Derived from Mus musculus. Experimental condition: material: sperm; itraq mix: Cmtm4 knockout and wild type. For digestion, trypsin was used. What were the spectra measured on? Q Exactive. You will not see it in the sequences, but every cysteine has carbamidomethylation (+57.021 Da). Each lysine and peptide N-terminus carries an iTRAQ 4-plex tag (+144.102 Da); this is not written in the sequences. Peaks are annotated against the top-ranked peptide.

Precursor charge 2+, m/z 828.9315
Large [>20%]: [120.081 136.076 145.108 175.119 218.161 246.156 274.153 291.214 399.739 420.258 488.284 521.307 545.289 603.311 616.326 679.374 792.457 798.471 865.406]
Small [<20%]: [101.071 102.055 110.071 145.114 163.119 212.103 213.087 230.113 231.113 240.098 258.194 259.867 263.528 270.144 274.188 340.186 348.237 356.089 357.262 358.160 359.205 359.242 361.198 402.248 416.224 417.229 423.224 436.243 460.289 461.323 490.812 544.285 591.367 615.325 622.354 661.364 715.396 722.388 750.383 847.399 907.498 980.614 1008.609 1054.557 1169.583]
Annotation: immonium E 102.055 | immonium F 120.081 | cleaved tag 145.108 | a1 218.161 | b1 246.156 | y1-NH3 274.188 | y1 291.214 | internal LED 358.160 | b2 359.242 | y2-H2O 402.248 | y2 420.258 | a3 460.289 | b3 488.284 | y3 521.307 | b4 603.311 | y4 622.354 | y5-H2O 661.364 | y5 679.374 | a5 722.388 | b5 750.383 | y6 792.457 | b6-H2O 847.399 | b6 865.406 | y8 1054.557 | y9 1169.583
Proposed sequence: TLEDFDLGTTEK
Confidence: confident, 99%
Other possibilities: nothing close
Modified residues: only the fixed ones; Chemical formula: C67[13C]6H117N15[15N]2O26; Precursor error: -0.8 ppm; Bonds covered: 11 of 11; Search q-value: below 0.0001; Observed mass: 1655.848 Da